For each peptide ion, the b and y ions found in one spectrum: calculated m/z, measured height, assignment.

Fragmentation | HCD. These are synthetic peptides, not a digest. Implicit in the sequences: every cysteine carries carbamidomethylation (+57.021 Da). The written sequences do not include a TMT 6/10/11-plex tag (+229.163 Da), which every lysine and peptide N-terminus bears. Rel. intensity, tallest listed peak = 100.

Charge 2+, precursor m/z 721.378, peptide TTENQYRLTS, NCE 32
207.098=12 = y2; 331.218=38 = b1;
432.266=21 = b2; 476.283=8 = y4;
561.308=62 = b3; 561.791=100 = b7^2;
618.333=22 = b8^2; 639.346=21 = y5;
668.857=70 = b9^2; 675.351=38 = b4;
767.405=71 = y6; 803.410=97 = b5;
881.448=56 = y7; 966.473=36 = b6;
1010.490=25 = y8; 1111.538=74 = y9

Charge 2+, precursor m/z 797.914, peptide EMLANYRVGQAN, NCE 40
133.061=16 = y1; 204.098=12 = y2;
359.213=100 = b1; 490.253=76 = b2;
554.295=17 = b7^2; 603.337=55 = b3;
632.339=5 = b9^2; 674.374=47 = b4;
696.369=13 = b10^2; 788.417=52 = b5;
807.411=8 = y7; 921.454=4 = y8;
951.481=14 = b6; 992.491=9 = y9;
1105.575=6 = y10; 1236.615=9 = y11

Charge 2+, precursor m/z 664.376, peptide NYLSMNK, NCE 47
344.213=100 = b1; 376.276=23 = y1;
490.319=14 = y2; 507.276=52 = b2;
620.361=25 = b3; 621.359=12 = y3;
707.393=15 = b4; 708.391=18 = y4;
821.475=3 = y5; 838.433=3 = b5;
952.476=3 = b6

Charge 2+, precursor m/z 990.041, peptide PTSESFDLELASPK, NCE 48
327.223=5 = b1; 376.276=64 = y1;
428.271=39 = b2; 473.328=100 = y2;
515.303=33 = b3; 560.361=18 = y3;
631.398=7 = y4; 644.345=49 = b4;
731.377=28 = b5; 744.482=3 = y5;
878.446=9 = b6; 993.473=72 = b7;
1106.557=10 = b8; 1235.599=10 = b9;
1348.683=2 = b10

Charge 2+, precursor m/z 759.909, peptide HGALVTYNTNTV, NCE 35
110.071=2 = immonium H; 118.086=2 = y1;
219.134=17 = y2; 367.229=23 = b1;
404.748=17 = b6^2; 424.251=11 = b2;
495.288=53 = b3; 543.301=7 = b8^2;
593.825=5 = b9^2; 608.372=100 = b4;
707.440=78 = b5; 808.488=39 = b6;
971.551=13 = b7; 1085.594=19 = b8;
1300.685=4 = b10

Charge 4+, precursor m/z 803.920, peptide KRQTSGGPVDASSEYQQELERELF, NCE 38
166.086=12 = y1; 279.170=3 = y2;
391.908=4 = b7^3; 424.259=5 = b8^3;
457.282=4 = b9^3; 495.624=53 = b10^3;
519.303=16 = b11^3; 530.337=1 = b5^2;
548.314=6 = b12^3; 558.848=2 = b6^2;
564.314=11 = y4; 577.325=1 = b13^3;
587.359=20 = b7^2; 620.339=4 = b14^3;
635.885=4 = b8^2; 685.419=13 = b9^2;
693.357=9 = y5; 717.380=2 = b16^3;
742.933=100 = b10^2; 778.451=18 = b11^2;
806.441=13 = y6; 821.967=15 = b12^2;
865.484=11 = b13^2; 930.005=34 = b14^2;
935.483=11 = y7; 935.823=6 = b21^3;
978.837=5 = b22^3; 1011.536=6 = b15^2;
1063.542=10 = y8; 1075.566=4 = b16^2;
1077.503=2 = y19^2; 1139.595=1 = b17^2;
1191.600=4 = y9; 1204.116=1 = b18^2;
1354.664=3 = y10

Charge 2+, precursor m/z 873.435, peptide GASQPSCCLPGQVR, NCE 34
175.119=45 = y1; 274.187=7 = y2;
287.192=21 = b1; 358.229=40 = b2;
402.246=3 = y3; 445.261=44 = b3;
459.267=5 = y4; 556.320=56 = y5;
573.319=100 = b4; 587.279=2 = y10^2;
669.404=9 = y6; 757.404=11 = b6;
829.435=7 = y7; 917.435=7 = b7;
989.466=5 = y8; 1076.498=5 = y9;
1077.465=18 = b8; 1173.550=47 = y10;
1190.550=19 = b9; 1301.609=3 = y11;
1388.641=8 = y12; 1459.678=2 = y13;
1472.682=1 = b12; 1571.751=3 = b13

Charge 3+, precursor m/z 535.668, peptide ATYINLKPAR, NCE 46
175.119=91 = y1; 246.156=4 = y2;
301.207=51 = b1; 343.209=58 = y3;
350.737=2 = y4^2; 402.255=95 = b2;
407.279=3 = y5^2; 464.301=4 = y6^2;
520.843=6 = y7^2; 565.318=100 = b3;
602.374=6 = y8^2; 631.897=8 = b7^2;
652.898=6 = y9^2; 678.402=43 = b4;
680.424=2 = b8^2; 700.467=9 = y4;
792.445=50 = b5; 813.551=7 = y5;
905.529=13 = b6; 927.594=18 = y6;
1040.678=12 = y7; 1203.741=5 = y8;
1304.789=2 = y9

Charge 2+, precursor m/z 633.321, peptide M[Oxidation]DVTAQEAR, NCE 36
175.119=51 = y1; 246.156=100 = y2;
377.206=5 = b1; 492.233=11 = b2;
503.257=4 = y4; 574.294=14 = y5;
591.301=7 = b3; 675.342=17 = y6;
692.349=10 = b4; 763.386=13 = b5;
774.410=54 = y7; 889.437=31 = y8;
891.444=10 = b6; 1020.487=12 = b7;
1091.524=4 = b8

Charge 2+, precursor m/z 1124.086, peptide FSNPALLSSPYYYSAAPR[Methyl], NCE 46
189.135=21 = y1; 286.187=16 = y2;
357.224=4 = y3; 377.239=65 = b1;
428.262=6 = y4; 464.271=58 = b2;
515.294=9 = y5; 578.314=100 = b3;
675.366=22 = b4; 678.357=3 = y6;
746.403=52 = b5; 841.420=2 = y7;
859.488=26 = b6; 972.572=7 = b7;
1059.604=3 = b8; 1101.536=5 = y9;
1146.636=2 = b9; 1188.568=3 = y10;
1275.600=2 = y11; 1388.684=1 = y12;
1669.858=3 = y15

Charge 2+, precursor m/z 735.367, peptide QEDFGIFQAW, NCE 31
205.097=14 = y1; 276.134=32 = y2;
358.229=2 = b1; 404.193=2 = y3;
487.271=2 = b2; 602.298=14 = b3;
749.367=7 = b4; 806.388=61 = b5;
919.472=100 = b6; 1066.541=30 = b7;
1194.599=17 = b8; 1265.636=6 = b9

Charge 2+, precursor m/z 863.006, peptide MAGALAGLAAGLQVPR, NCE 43
175.119=34 = y1; 272.172=69 = y2;
361.211=86 = b1; 432.248=44 = b2;
489.269=56 = b3; 560.306=96 = b4;
673.390=59 = b5; 740.441=23 = y7;
744.428=25 = b6; 801.449=100 = b7;
914.533=17 = b8; 981.584=22 = y10;
985.570=16 = b9; 1052.621=31 = y11;
1056.607=22 = b10; 1165.705=15 = y12;
1293.764=20 = y14; 1364.801=31 = y15

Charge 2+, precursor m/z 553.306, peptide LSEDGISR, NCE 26
175.119=18 = y1; 262.151=2 = y2;
343.254=12 = b1; 375.235=1 = y3;
430.286=2 = b2; 432.257=100 = y4;
547.283=12 = y5; 559.329=11 = b3;
674.356=90 = b4; 731.377=10 = b5;
763.358=15 = y7; 844.461=22 = b6;
931.493=15 = b7